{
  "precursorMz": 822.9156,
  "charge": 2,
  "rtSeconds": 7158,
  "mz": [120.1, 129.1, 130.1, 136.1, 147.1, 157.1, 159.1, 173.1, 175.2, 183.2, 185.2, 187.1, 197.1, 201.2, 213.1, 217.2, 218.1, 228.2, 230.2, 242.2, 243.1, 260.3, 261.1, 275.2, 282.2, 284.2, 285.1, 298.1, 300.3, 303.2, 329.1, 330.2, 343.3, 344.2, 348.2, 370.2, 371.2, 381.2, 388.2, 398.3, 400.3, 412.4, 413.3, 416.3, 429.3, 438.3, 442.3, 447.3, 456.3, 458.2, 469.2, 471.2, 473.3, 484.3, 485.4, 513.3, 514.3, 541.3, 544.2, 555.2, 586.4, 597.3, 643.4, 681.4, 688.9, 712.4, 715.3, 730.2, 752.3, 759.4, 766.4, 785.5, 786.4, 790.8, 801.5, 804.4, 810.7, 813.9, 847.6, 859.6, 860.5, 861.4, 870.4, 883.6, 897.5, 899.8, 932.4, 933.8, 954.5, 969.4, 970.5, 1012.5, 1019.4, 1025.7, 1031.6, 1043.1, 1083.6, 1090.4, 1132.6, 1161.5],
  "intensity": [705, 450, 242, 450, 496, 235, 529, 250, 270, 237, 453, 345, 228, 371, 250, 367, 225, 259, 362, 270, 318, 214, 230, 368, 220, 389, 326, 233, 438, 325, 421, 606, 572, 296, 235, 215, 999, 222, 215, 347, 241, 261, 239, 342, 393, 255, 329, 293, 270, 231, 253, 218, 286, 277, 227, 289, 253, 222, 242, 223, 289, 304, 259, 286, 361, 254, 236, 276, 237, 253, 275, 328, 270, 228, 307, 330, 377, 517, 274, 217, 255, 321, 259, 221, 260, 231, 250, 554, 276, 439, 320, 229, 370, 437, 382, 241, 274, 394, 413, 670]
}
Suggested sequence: LADAIAASFGSFAEFK
Confidence: 0.99
PTMs: none; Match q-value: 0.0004; Stretches of unproven order: G10-F15
Identified fragments:
* 371.2 = b4
* 120.1 = imm. F
* 1161.5 = y11
* 813.9 = p-H2O++
* 147.1 = y1
* 185.2 = b2
* 129.1 = y1-H2O
* 300.3 = b3
* 1090.4 = y10
* 1019.4 = y9
* 785.5 = y7
* 484.3 = b5
* 766.4 = y15++
* 456.3 = a5
* 860.5 = b9
* 932.4 = y8
* 157.1 = a2
* 555.2 = b6
* 282.2 = b3-H2O

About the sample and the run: Sample conditions: organism: Salmonella enterica serovar Typhimurium; material: cells; medium: M9CA medium with glucose. The proteins had been digested by trypsin. The spectra were recorded on Orbitrap Fusion Lumos. Expect fragment mass errors of up to 0.5 m/z.